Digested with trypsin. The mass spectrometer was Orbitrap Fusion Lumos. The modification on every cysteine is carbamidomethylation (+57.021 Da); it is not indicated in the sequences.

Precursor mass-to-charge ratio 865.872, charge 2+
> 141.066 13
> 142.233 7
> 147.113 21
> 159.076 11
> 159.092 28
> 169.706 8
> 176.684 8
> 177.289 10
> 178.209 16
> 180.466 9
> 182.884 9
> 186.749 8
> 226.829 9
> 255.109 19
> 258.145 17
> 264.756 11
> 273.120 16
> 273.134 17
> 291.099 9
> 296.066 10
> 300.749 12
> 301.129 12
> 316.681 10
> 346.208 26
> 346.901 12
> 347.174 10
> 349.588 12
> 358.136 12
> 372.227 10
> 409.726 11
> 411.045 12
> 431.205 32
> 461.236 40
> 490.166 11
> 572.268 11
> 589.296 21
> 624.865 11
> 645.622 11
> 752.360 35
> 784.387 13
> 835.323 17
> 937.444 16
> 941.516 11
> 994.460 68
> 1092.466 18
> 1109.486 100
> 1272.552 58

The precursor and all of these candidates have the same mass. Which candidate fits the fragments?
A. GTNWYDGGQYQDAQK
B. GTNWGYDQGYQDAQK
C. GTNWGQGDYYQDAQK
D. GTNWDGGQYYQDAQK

Pick A, GTNWYDGGQYQDAQK. Number of matched b and y ions: 11 for A, 9 for B, 8 for C and 8 for D.

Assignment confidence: 0.99
Annotated peaks:
- 147.11: y1 +K
- 346.21: y3 +AQ
- 461.24: y4 +D
- 589.30: y5 +Q
- 752.36: y6 +Y
- 937.44: y8 +GQ
- 994.46: y9 +G
- 1109.49: y10 +D
- 1272.55: y11 +Y
- 159.08: b2 +GT
- 273.12: b3 +N
- 258.15: y2-NH3
- 572.27: y5-NH3
- 1092.47: y10-NH3
- 141.07: b2-H2O
- 255.11: b3-H2O
- 273.13: internal NW-CO
- 301.13: internal NW
- 358.14: internal DGGQ
- 159.09: W immonium